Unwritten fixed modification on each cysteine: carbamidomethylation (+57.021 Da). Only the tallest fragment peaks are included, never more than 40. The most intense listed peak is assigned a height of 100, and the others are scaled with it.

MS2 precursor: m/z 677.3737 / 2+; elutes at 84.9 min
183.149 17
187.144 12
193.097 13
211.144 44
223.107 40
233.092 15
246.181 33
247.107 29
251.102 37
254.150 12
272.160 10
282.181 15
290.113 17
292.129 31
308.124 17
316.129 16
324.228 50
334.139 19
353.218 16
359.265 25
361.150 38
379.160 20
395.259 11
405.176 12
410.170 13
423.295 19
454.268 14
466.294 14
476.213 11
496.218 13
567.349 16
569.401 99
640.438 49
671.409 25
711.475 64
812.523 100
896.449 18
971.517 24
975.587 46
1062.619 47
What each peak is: {"183.149": "internal PL-CO", "211.144": "internal PL", "223.107": "internal YS-CO", "233.092": "internal YS-H2O", "246.181": "y2", "251.102": "internal YS", "282.181": "internal APL", "290.113": "internal GYS-H2O", "292.129": "b3", "308.124": "internal GYS", "324.228": "internal PLI", "353.218": "internal AAPL", "359.265": "y3", "361.150": "b4-H2O", "379.160": "b4", "423.295": "internal PLIV", "569.401": "y5", "640.438": "y6", "711.475": "y7", "812.523": "y8", "975.587": "y9", "1062.619": "y10"}
Assignment: AGYSYTAAPLIVK [firm, 99%]
Mods: none
Monoisotopic mass: 1352.7340 Da
Precursor error: -0.9 ppm
Matched intensity: 75%
Cleavages seen: 8 of 12
Protein: Quinoprotein ethanol dehydrogenase (SPO1508, Q5LTA6)
Location: 188-200
Residues the ladder does not order: A1-Y3, P9-L10, V12-K13

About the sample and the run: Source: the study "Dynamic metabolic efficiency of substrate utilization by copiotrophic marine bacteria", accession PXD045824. Species listed for the study: Alteromonas macleodii and Ruegeria pomeroyi DSS-3. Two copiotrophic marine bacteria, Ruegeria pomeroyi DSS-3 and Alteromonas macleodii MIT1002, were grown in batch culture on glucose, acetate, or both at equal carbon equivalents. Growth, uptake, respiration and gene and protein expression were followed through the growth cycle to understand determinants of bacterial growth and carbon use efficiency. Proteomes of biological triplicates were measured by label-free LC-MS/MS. Sample conditions: strain: DSS-3; material: cells; medium: acetate. Enzymatic digestion was performed using trypsin. Instrument | Orbitrap Fusion.